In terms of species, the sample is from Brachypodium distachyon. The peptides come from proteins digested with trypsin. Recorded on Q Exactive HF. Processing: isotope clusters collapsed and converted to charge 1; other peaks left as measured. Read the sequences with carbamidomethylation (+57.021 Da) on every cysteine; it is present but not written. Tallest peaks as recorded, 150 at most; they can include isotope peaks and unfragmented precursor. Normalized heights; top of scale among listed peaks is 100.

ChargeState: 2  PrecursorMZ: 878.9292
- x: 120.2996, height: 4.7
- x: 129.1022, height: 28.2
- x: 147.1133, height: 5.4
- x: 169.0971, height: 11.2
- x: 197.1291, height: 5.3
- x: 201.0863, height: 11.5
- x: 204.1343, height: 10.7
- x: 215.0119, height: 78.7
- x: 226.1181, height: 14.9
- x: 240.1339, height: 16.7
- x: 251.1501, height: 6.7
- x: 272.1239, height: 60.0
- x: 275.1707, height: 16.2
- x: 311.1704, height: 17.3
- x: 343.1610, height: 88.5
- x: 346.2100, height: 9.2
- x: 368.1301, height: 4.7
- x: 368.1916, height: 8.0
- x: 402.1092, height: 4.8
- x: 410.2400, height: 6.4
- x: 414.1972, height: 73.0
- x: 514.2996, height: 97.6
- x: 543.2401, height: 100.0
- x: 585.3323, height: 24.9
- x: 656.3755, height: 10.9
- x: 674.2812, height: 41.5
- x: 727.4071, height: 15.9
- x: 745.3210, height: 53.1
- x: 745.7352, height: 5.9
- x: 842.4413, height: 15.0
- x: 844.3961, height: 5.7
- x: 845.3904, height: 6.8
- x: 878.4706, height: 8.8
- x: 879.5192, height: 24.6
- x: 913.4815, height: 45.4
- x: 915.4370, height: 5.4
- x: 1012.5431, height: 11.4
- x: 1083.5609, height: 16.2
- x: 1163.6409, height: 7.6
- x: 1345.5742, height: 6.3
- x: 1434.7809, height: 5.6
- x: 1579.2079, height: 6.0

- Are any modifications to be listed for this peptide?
  Yes. Modification(s): acetylation on the N-terminus.

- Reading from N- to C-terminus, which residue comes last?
  It is lysine (K).

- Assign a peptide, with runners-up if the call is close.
  1) (ac)-SAAAAEMAVADAAAPAAAGK - 99%

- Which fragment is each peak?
  129.1022 y1-H2O, 147.1133 y1, 169.0971 internal-AP, 201.0863 b2, 204.1343 y2, 240.1339 internal-AAP, 272.1239 b3, 275.1707 y3, 311.1704 internal-AAAP, 343.1610 b4, 346.2100 y4, 368.1916 internal-PAAAG, 414.1972 b5, 514.2996 y6, 543.2401 b6, 585.3323 y7, 656.3755 y8, 674.2812 b7, 727.4071 y9, 745.3210 b8, 842.4413 y10, 844.3961 b9, 913.4815 y11, 915.4370 b10, 1012.5431 y12, 1083.5609 y13

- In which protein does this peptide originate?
  HMG box domain-containing protein (LOC100842658, I1I9M8), residues 2 to 21.

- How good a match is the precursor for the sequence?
  Computed m/z 878.9304, giving -1.3 ppm error.

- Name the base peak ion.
  The peak at m/z 543.2401 comes from b6, that is, the first 6 residues (SAAAAE), charge 1+.